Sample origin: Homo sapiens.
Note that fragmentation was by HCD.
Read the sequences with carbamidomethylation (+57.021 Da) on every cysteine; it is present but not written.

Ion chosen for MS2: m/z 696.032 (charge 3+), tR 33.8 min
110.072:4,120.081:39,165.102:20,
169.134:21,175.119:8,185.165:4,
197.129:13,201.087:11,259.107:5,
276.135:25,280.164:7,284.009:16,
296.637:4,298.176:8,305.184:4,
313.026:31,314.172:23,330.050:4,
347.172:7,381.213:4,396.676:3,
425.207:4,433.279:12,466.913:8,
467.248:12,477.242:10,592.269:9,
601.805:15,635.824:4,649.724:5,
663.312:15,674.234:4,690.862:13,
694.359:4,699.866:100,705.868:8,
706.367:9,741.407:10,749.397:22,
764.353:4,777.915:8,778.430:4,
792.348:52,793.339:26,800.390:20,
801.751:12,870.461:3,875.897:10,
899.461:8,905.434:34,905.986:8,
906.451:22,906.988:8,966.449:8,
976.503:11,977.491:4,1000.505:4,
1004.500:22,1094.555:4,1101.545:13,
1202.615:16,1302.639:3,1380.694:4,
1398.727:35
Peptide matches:
#1 FQAEIVPVTTTVHDDKGTK (prob. 99%)
Elemental formula: C92H148N24O31 | Theoretical neutral mass: 2085.0742 Da | Protein match: 3-ketoacyl-CoA thiolase, peroxisomal (ACAA1, P09110) | Location: 219-237 | Organism: Homo sapiens | Measured neutral mass: 2085.074 Da | Order not shown by the fragments: F1-Q2, E4-I5, P7-V8, H13-D15, G17-K19
Assigned peaks:
110.072:4 immonium H,120.081:39 immonium F,165.102:20 ?,
169.134:21 int. VP-CO,175.119:8 ?,185.165:4 ?,
197.129:13 int. VP,201.087:11 int. AE,259.107:5 b2-NH3,
276.135:25 b2,280.164:7 int. PVT-H2O,284.009:16 ?,
296.637:4 ?,298.176:8 int. PVT,305.184:4 y3,
313.026:31 ?,314.172:23 int. AEI,330.050:4 ?,
347.172:7 b3,381.213:4 ?,396.676:3 ?,
425.207:4 ?,433.279:12 y4,466.913:8 ?,
467.248:12 ?,477.242:10 ?,592.269:9 ?,
601.805:15 y11^2,635.824:4 ?,649.724:5 ?,
663.312:15 ?,674.234:4 ?,690.862:13 y13-H2O^2,
694.359:4 ?,699.866:100 y13^2,705.868:8 ?,
706.367:9 ?,741.407:10 ?,749.397:22 y14^2,
764.353:4 ?,777.915:8 ?,778.430:4 ?,
792.348:52 ?,793.339:26 ?,800.390:20 y7,
801.751:12 ?,870.461:3 y16^2,875.897:10 ?,
899.461:8 y8,905.434:34 ?,905.986:8 y17^2,
906.451:22 ?,906.988:8 ?,966.449:8 ?,
976.503:11 ?,977.491:4 ?,1000.505:4 y9,
1004.500:22 ?,1094.555:4 ?,1101.545:13 y10,
1202.615:16 y11,1302.639:3 ?,1380.694:4 y13-H2O,
1398.727:35 y13